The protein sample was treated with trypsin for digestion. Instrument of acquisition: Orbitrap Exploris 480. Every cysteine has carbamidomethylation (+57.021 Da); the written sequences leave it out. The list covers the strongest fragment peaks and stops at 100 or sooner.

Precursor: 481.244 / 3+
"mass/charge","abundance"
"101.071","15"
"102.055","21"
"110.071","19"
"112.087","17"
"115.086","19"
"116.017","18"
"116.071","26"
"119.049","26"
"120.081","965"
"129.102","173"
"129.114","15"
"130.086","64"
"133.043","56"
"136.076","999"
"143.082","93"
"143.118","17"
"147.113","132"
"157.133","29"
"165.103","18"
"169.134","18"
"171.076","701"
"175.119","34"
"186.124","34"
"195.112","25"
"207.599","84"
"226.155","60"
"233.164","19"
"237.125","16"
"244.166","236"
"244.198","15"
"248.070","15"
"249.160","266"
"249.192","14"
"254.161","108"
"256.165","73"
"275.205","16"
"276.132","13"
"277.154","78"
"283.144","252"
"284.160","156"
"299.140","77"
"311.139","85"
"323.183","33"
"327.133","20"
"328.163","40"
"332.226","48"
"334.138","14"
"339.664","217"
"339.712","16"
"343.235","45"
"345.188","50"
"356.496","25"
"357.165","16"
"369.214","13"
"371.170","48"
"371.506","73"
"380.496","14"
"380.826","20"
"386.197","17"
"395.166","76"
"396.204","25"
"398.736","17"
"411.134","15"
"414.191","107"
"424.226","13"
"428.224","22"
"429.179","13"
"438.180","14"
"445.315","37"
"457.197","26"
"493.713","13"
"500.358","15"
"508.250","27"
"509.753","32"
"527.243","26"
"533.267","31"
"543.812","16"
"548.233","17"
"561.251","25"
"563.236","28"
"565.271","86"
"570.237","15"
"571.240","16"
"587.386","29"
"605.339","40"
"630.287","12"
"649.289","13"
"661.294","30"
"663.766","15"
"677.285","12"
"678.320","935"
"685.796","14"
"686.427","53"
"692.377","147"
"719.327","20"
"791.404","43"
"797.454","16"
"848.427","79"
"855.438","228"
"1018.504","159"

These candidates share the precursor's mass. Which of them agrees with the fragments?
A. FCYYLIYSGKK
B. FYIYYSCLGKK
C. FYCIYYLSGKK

B fits best. Totals of matched b and y ions: 3 for A, 12 for B and 4 for C.

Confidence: firm, 99%
Peak assignments: 120.081: imm F, 129.102: y1-H2O, 130.086: y1-NH3, 133.043: imm C(cam), 136.076: imm Y, 147.113: y1, 275.205: y2, 283.144: a2, 311.139: b2, 332.226: y3, 411.134: internal YSC, 424.226: b3, 428.224: y7^2, 445.315: y4, 509.753: y8^2, 605.339: y5, 692.377: y6, 855.438: y7, 1018.504: y8